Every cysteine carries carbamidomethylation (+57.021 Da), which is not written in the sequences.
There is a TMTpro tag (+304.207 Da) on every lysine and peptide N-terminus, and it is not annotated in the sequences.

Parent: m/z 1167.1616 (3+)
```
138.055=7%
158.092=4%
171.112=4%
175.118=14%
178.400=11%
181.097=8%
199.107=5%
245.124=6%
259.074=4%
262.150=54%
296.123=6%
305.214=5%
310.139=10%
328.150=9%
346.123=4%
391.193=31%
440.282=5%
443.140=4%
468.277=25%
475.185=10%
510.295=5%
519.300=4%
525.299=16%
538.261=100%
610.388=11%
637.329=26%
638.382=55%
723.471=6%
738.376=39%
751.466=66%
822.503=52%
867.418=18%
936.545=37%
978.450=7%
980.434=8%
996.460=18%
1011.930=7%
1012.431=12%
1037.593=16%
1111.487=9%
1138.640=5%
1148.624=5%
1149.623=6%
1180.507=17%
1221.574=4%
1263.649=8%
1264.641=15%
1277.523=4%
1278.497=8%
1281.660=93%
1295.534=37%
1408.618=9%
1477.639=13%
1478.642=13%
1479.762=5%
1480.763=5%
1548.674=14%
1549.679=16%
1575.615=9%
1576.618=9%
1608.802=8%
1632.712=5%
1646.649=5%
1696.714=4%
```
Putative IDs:
* YGLLANTEDPTEM[Oxidation]AS[Phospho]LDS[Phospho]DEETVFESR [99%]
Modified residues: oxidation on M13, phosphorylation on S15 and phosphorylation on S18
Precursor error: -0.2 ppm
Share of listed intensity explained: 85%
Backbone bonds with an ion: 19 of 26
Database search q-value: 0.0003
Protein's organism: Homo sapiens
Precursor neutral mass: 3498.463 Da
Residues whose order the peaks leave open: E8-D9, P10-T11, M13-S18
Matched peaks: 158.092 y(1)-NH3, 171.112 internal-GL, 175.118 y(1), 181.097 internal-PT-H2O, 199.107 internal-PT, 245.124 y(2)-NH3, 262.150 y(2), 305.214 whole tag, 310.139 internal-PTE-H2O, 328.150 internal-PTE, 346.123 internal-TED, 391.193 y(3), 440.282 a(1), 468.277 b(1), 475.185 internal-PTEM[Oxidation], 525.299 b(2), 538.261 y(4), 610.388 a(3), 637.329 y(5), 638.382 b(3), 723.471 a(4), 738.376 y(6), 751.466 b(4), 822.503 b(5), 867.418 y(7), 936.545 b(6), 978.450 y(8)-H2O, 996.460 y(8), 1037.593 b(7), 1111.487 y(9), 1148.624 b(8)-H2O, 1149.623 b(8)-H2O 13C, 1180.507 y(10)-H3PO4, 1263.649 b(9)-H2O, 1264.641 b(9)-NH3, 1281.660 b(9), 1295.534 y(11)-H3PO4, 1408.618 y(12)-H3PO4, 1479.762 b(11), 1480.763 b(11) 13C, 1575.615 y(13)-H3PO4, 1576.618 y(13)-H3PO4 13C, 1608.802 b(12), 1646.649 y(14)-H3PO4

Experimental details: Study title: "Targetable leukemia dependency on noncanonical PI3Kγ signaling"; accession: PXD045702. The sample originates from Homo sapiens. Urea lysis, reduction/alkylation, LysC/trypsin digestion, TMTpro-18plex labelling, Fe-NTA phosphopeptide enrichment (mini-phos), StageTip desalting; nanoLC on Accucore C18 column, Orbitrap Fusion Lumos with FAIMSpro, high-resolution MS2. Recorded for this sample: extract: phosphopeptide enrichment (Fe-NTA). Digestion was done with trypsin. Instrument used: Orbitrap Fusion Lumos. Fragmentation used: HCD.